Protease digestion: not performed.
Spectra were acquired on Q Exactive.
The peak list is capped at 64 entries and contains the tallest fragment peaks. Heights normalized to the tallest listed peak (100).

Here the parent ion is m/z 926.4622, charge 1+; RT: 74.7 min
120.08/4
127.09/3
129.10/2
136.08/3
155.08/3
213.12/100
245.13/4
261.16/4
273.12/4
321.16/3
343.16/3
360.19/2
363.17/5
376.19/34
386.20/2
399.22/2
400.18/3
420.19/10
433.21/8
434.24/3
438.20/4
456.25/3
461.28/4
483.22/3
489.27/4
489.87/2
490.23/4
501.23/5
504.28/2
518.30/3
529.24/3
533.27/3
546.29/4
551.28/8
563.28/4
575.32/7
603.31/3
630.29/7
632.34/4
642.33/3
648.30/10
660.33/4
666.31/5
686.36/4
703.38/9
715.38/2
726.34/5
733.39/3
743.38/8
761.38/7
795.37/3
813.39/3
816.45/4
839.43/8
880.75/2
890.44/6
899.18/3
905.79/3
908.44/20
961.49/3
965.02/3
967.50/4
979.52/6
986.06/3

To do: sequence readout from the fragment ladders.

Neutral mass 925.455 Da (precursor m/z 926.4622, 1+).

y series, read from the C-terminus, starting from water plus a proton (19.018):
y? 438.20: +419.18 = an unassigned stretch
y? 551.28: +113.08 = L/I
y? 666.31: +115.03 = D
From the end of the y ladder to the whole peptide (MH+): 260.15 = tentatively F + L/I, order unknown

Reading the b ions from the N-terminus, with a proton (1.007) as the start:
b2 261.16: +260.15 = tentatively F + L/I, order unknown
b3 376.19: +115.03 = D
b4 489.27: +113.08 = L/I
b5 546.29: +57.02 = G
b6 603.31: +57.02 = G
b7 660.33: +57.02 = G
b8 761.38: +101.05 = T
Spacing between the final b ion and MH+ minus water: 147.07 = F

Together the steps give {260.15}DLGGGTF, with each open stretch written as its mass. Any L could be I.

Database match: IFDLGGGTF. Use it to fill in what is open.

IF weighs 260.152, for the gap of 260.15.
Whole peptide: calculated 925.455 Da, measured 925.455.

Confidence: almost certain, 99%
Peaks accounted for:
  120.08 imm F
  261.16 b2
  273.12 int. GGGT
  343.16 int. DLGG
  363.17 y4-H2O
  376.19 b3
  420.19 y5-H2O
  433.21 int. FDLG
  438.20 y5
  461.28 a4
  489.27 b4
  518.30 a5
  533.27 y6-H2O
  546.29 b5
  551.28 y6
  575.32 a6
  603.31 b6
  632.34 a7
  642.33 b7-H2O
  648.30 y7-H2O
  660.33 b7
  666.31 y7
  733.39 a8
  743.38 b8-H2O
  761.38 b8
  795.37 y8-H2O
  908.44 p-H2O